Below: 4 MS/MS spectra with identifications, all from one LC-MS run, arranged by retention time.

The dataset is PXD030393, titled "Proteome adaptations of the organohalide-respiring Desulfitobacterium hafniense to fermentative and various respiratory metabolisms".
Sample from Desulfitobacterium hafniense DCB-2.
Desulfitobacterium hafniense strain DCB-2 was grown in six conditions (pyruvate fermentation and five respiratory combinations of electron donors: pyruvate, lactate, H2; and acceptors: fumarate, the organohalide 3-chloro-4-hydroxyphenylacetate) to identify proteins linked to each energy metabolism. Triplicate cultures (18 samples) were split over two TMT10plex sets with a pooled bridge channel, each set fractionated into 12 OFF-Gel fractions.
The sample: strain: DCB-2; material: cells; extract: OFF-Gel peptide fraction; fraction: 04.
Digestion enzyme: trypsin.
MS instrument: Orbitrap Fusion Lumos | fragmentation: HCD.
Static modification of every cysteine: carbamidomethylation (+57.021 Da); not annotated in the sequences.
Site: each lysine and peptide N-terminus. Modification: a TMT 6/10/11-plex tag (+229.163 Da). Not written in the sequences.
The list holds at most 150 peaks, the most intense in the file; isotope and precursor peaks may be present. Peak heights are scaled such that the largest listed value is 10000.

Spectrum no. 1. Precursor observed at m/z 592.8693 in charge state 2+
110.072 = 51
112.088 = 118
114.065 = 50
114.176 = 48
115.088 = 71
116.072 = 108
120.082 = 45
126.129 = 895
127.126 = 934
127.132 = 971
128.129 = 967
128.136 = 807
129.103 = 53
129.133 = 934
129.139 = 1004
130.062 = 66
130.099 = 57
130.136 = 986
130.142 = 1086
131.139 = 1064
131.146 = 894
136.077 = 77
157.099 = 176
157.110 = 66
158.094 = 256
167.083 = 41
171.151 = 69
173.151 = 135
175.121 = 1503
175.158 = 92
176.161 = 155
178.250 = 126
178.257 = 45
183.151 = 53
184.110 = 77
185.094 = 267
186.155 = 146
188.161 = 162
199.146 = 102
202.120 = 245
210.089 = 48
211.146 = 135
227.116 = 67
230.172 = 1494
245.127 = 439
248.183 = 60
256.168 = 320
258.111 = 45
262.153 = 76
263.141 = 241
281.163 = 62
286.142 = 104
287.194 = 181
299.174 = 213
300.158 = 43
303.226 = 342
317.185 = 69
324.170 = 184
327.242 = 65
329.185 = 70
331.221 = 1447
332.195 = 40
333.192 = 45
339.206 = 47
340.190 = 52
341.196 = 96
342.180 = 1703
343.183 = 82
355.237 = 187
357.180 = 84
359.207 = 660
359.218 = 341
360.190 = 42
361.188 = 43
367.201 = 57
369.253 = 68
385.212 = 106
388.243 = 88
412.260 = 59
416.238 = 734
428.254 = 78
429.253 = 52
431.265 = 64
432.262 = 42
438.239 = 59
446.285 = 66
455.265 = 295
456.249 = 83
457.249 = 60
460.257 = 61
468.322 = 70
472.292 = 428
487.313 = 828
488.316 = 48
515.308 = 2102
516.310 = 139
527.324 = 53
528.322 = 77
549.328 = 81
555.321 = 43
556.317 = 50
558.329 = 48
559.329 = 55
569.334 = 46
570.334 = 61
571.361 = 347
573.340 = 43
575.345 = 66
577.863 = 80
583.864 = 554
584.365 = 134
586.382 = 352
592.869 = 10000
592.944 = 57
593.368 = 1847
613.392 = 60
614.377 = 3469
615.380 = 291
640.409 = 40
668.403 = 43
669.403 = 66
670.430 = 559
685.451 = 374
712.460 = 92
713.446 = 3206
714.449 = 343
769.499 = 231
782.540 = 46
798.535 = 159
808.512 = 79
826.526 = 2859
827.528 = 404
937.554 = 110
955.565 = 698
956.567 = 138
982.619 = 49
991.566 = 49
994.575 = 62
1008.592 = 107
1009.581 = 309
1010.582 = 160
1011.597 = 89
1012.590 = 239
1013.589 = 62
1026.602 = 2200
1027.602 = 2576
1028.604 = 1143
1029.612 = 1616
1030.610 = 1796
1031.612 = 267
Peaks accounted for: y1 +R at 175.121 | y2 +S at 262.153 | y3 +P at 359.207 | y4 +L at 472.292 | y5 +V at 571.361 | y6 +V at 670.430 | y7 +V at 769.499 | b1 +E at 359.218 | b2 +G at 416.238 | b3 +V at 515.308 | b4 +V at 614.377 | b5 +V at 713.446 | b6 +L at 826.526 | y1-18 at 157.110 | y1-17 at 158.094 | y2-17 at 245.127 | y3-18 at 341.196 | y3-17 at 342.180 | y4-17 at 455.265 | a1 at 331.221 | a2 at 388.243 | a3 at 487.313 | a4 at 586.382 | a5 at 685.451 | a6 at 798.535 | precursor-18(2+) at 583.864 | precursor(2+) at 592.869 | int. GV-28 at 129.103 | int. GV at 157.099 | int. PS-18 at 167.083 | int. VV-28 at 171.151 | int. LP-28 at 183.151 | int. PS at 185.094 | int. VV at 199.146 | int. LP at 211.146 | int. GVV at 256.168 | int. GVVV at 355.237 | imm. R-17 at 112.088 | whole tag at 230.172 | reporter at 126.129 | reporter at 127.126 | reporter at 127.132 | reporter at 128.129 | reporter at 128.136 | reporter at 129.133 | reporter at 129.139 | reporter at 130.136 | reporter at 130.142 | reporter at 131.139 | reporter at 131.146 | y3-17 M+1 at 343.183 | a3 M+1 at 488.316 | b3 M+1 at 516.310 | precursor-18(2+) M+1 at 584.365 | precursor(2+) M+1 at 593.368 | b4 M+1 at 615.380 | b5 M+1 at 714.449 | b6 M+1 at 827.528
Peptide: EGVVVLPSR
Assignment confidence: 99%
Protein match: Beta sliding clamp (Dhaf_0002, B8FXW7)
Order not shown by the fragments: none

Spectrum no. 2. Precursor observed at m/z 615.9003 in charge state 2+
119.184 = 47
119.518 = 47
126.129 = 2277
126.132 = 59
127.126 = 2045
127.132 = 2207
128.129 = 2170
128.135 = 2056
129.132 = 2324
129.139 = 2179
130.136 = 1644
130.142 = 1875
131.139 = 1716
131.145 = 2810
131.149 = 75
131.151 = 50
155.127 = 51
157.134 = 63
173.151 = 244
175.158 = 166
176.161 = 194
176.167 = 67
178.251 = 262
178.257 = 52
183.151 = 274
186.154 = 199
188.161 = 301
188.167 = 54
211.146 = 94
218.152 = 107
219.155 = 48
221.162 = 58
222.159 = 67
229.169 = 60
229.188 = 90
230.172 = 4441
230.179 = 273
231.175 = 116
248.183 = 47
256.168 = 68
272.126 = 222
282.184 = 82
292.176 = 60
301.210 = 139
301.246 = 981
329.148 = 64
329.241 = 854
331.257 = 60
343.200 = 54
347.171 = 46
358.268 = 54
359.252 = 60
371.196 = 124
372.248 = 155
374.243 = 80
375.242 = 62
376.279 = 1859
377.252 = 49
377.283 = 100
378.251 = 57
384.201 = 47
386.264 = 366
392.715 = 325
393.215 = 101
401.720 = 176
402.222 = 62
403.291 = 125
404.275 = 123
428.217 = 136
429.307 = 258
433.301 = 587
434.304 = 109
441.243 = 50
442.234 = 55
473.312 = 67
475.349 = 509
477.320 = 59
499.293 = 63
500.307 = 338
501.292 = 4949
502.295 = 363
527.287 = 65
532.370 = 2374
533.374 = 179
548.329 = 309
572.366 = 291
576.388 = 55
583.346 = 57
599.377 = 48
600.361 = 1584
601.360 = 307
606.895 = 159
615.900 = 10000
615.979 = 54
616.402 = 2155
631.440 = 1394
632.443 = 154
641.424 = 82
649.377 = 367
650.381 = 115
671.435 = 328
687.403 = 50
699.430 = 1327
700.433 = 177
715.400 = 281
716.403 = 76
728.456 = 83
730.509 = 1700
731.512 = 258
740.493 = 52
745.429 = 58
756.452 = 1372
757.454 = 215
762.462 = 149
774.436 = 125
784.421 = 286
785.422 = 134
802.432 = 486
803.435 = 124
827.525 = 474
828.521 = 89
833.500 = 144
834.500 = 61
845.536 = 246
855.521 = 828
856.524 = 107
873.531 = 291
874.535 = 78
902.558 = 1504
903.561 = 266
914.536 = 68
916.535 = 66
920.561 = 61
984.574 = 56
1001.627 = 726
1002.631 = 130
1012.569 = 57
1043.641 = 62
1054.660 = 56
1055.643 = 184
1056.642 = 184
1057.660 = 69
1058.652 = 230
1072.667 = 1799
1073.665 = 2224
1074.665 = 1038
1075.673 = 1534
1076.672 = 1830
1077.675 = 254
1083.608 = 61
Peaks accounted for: y1 +K at 376.279 | y2 +V at 475.349 | y3 +G at 532.370 | y4 +V at 631.440 | y5 +V at 730.509 | y6 +D at 845.536 | y7 +G at 902.558 | b1 +V at 329.241 | b2 +G at 386.264 | b3 +D at 501.292 | b4 +V at 600.361 | b5 +V at 699.430 | b6 +G at 756.452 | b7 +V at 855.521 | y1-17 at 359.252 | y6-18 at 827.525 | a1 at 301.246 | a2 at 358.268 | a4 at 572.366 | a5 at 671.435 | a6 at 728.456 | precursor-18(2+) at 606.895 | precursor(2+) at 615.900 | int. VVG at 256.168 | int. GDV at 272.126 | int. GDVV at 371.196 | whole tag at 230.172 | reporter at 126.129 | reporter at 126.132 | reporter at 127.126 | reporter at 127.132 | reporter at 128.129 | reporter at 128.135 | reporter at 129.132 | reporter at 129.139 | reporter at 130.136 | reporter at 130.142 | reporter at 131.139 | reporter at 131.145 | reporter at 131.149 | reporter at 131.151 | whole tag M+1 at 231.175 | y1 M+1 at 377.283 | b3 M+1 at 502.295 | y3 M+1 at 533.374 | b4 M+1 at 601.360 | precursor(2+) M+1 at 616.402 | y4 M+1 at 632.443 | b5 M+1 at 700.433 | y5 M+1 at 731.512 | b6 M+1 at 757.454 | y6-18 M+1 at 828.521 | b7 M+1 at 856.524 | y7 M+1 at 903.561
Peptide: VGDVVGVK
Assignment confidence: 99%
Protein match: Small ribosomal subunit protein uS4 (rpsD, B8G1Z3)
Order not shown by the fragments: none

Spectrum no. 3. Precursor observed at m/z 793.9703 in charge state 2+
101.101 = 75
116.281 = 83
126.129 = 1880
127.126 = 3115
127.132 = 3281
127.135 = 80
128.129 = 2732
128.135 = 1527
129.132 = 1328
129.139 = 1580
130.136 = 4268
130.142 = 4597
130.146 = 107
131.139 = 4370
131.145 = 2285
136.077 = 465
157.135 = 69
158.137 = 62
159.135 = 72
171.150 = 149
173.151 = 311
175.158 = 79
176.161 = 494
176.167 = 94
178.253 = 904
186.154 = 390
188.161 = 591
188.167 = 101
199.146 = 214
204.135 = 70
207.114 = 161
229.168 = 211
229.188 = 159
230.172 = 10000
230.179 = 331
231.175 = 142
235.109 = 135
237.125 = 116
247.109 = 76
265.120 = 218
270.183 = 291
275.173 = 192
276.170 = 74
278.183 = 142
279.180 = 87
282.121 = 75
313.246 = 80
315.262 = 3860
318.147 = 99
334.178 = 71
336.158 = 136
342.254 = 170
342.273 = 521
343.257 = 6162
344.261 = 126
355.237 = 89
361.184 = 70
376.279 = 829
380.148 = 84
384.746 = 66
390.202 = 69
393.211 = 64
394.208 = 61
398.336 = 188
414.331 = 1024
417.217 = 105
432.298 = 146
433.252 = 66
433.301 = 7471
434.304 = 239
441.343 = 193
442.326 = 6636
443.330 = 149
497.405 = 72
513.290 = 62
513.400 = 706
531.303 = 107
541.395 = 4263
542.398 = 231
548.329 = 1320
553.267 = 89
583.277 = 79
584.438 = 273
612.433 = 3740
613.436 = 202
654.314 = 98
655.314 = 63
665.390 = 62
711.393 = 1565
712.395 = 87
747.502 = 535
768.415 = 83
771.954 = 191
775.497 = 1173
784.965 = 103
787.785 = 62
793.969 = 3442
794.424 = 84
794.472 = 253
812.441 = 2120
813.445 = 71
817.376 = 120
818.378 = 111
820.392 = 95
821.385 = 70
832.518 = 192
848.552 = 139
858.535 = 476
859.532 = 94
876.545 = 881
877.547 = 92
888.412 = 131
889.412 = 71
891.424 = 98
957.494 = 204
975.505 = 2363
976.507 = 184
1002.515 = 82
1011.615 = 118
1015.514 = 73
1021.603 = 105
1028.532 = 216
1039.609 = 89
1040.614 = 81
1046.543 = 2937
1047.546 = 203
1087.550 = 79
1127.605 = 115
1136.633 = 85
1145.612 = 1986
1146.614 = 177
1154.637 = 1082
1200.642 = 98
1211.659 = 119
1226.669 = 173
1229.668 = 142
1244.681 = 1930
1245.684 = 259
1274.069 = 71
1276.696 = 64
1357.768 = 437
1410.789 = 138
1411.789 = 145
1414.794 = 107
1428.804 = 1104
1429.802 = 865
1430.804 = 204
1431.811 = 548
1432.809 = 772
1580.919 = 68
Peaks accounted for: y1 +K at 376.279 | y2 +G at 433.301 | y3 +D at 548.329 | y4 +Y at 711.393 | y5 +T at 812.441 | y6 +Y at 975.505 | y7 +A at 1046.543 | y8 +V at 1145.612 | y9 +V at 1244.681 | b1 +I at 343.257 | b2 +V at 442.326 | b3 +V at 541.395 | b4 +A at 612.433 | b5 +Y at 775.497 | b6 +T at 876.545 | b7 +Y at 1039.609 | b8 +D at 1154.637 | b9 +G at 1211.659 | y3-17 at 531.303 | y6-18 at 957.494 | y7-18 at 1028.532 | y8-18 at 1127.605 | y9-18 at 1226.669 | b6-18 at 858.535 | b7-18 at 1021.603 | b8-18 at 1136.633 | a1 at 315.262 | a2 at 414.331 | a3 at 513.400 | a4 at 584.438 | a5 at 747.502 | a6 at 848.552 | a7 at 1011.615 | precursor-18(2+) at 784.965 | precursor(2+) at 793.969 | int. VV-28 at 171.150 | int. VV at 199.146 | int. AY-28 at 207.114 | int. AY at 235.109 | int. YT-28 at 237.125 | int. YT-18 at 247.109 | int. YT at 265.120 | int. VVA at 270.183 | int. AYT-18 at 318.147 | int. VAY at 334.178 | int. AYT at 336.158 | int. TYD at 380.148 | imm. Y at 136.077 | whole tag at 230.172 | reporter at 126.129 | reporter at 127.126 | reporter at 127.132 | reporter at 127.135 | reporter at 128.129 | reporter at 128.135 | reporter at 129.132 | reporter at 129.139 | reporter at 130.136 | reporter at 130.142 | reporter at 130.146 | reporter at 131.139 | reporter at 131.145 | whole tag M+1 at 231.175 | b1 M+1 at 344.261 | y2 M+1 at 434.304 | b2 M+1 at 443.330 | b3 M+1 at 542.398 | b4 M+1 at 613.436 | y4 M+1 at 712.395 | precursor(2+) M+1 at 794.472 | y5 M+1 at 813.445 | b6-18 M+1 at 859.532 | b6 M+1 at 877.547 | y6 M+1 at 976.507 | b7 M+1 at 1040.614 | y7 M+1 at 1047.546 | y8 M+1 at 1146.614 | y9 M+1 at 1245.684
Peptide: IVVAYTYDGK
Assignment confidence: 99%
Protein match: Formate--tetrahydrofolate ligase 1 (fhs1, Q251P8)
Order not shown by the fragments: none

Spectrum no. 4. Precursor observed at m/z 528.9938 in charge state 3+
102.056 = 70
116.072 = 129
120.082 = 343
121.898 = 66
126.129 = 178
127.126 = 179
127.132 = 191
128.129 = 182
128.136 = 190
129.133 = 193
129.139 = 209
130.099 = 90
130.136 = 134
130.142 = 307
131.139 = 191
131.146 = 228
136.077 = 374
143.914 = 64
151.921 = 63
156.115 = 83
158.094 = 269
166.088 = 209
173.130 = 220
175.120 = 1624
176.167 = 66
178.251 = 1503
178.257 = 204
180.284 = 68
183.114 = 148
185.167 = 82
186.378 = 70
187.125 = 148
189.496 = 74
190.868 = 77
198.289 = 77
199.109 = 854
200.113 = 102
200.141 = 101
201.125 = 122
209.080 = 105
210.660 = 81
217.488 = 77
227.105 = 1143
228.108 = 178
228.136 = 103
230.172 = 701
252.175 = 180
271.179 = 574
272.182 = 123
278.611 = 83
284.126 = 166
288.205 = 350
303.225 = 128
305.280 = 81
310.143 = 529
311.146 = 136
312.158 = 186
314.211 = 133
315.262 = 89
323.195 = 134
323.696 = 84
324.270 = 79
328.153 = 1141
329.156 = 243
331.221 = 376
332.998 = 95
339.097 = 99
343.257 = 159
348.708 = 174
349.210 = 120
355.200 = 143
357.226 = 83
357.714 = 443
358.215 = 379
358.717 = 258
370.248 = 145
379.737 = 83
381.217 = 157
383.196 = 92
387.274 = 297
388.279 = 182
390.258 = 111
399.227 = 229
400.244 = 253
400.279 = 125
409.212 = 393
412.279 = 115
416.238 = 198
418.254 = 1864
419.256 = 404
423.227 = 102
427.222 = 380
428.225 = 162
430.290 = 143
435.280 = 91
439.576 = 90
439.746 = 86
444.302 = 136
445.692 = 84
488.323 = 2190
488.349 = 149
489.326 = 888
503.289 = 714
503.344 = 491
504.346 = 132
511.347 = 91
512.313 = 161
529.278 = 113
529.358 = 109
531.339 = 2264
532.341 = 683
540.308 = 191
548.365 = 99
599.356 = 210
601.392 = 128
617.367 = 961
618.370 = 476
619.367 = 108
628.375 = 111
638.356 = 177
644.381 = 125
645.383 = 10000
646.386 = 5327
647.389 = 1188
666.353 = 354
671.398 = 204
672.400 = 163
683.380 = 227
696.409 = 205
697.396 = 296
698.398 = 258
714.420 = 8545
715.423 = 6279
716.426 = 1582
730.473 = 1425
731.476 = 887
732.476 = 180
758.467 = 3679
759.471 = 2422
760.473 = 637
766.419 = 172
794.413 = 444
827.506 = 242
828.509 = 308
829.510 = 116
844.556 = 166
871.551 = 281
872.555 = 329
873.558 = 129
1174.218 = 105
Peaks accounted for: y1 +R at 175.120 | y2 +L at 288.205 | y3 +V at 387.274 | y4 +T at 488.323 | y5 +E at 617.367 | y6 +P at 714.420 | y6(2+) at 357.714 | y7 +L at 827.506 | b1 +T at 331.221 | b2 +S at 418.254 | b3 +I at 531.339 | b4 +N at 645.383 | b5 +L at 758.467 | b6 +L at 871.551 | y1-17 at 158.094 | y2-17 at 271.179 | y3-17 at 370.248 | y5-18 at 599.356 | y6-18 at 696.409 | y6-17 at 697.396 | y6-18(2+) at 348.708 | b2-18 at 400.244 | a1 at 303.225 | a2 at 390.258 | a3 at 503.344 | a5 at 730.473 | int. SI-28 at 173.130 | int. SI-18 at 183.114 | int. PE-28 at 199.109 | int. IN-28 at 200.141 | int. SI at 201.125 | int. PE at 227.105 | int. IN at 228.136 | int. PET-18 at 310.143 | int. TVL at 314.211 | int. PET at 328.153 | int. PETV at 427.222 | int. PETVL at 540.308 | imm. E at 102.056 | whole tag at 230.172 | reporter at 126.129 | reporter at 127.126 | reporter at 127.132 | reporter at 128.129 | reporter at 128.136 | reporter at 129.133 | reporter at 129.139 | reporter at 130.136 | reporter at 130.142 | reporter at 131.139 | reporter at 131.146 | int. PE-28 M+1 at 200.113 | int. PE M+1 at 228.108 | y2-17 M+1 at 272.182 | int. PET-18 M+1 at 311.146 | int. PET M+1 at 329.156 | y6-18(2+) M+1 at 349.210 | y6(2+) M+1 at 358.215 | y6(2+) M+2 at 358.717 | b2 M+1 at 419.256 | int. PETV M+1 at 428.225 | y4 M+1 at 489.326 | a3 M+1 at 504.346 | b3 M+1 at 532.341 | y5 M+1 at 618.370 | b4 M+1 at 646.386 | b4 M+2 at 647.389 | y6-17 M+1 at 698.398 | y6 M+1 at 715.423 | y6 M+2 at 716.426 | a5 M+1 at 731.476 | a5 M+2 at 732.476 | b5 M+1 at 759.471 | b5 M+2 at 760.473
Peptide: TSINLLPETVLR
Assignment confidence: 99%
Protein match: 4-hydroxy-tetrahydrodipicolinate synthase (dapA, B8FQY8)
Order not shown by the fragments: none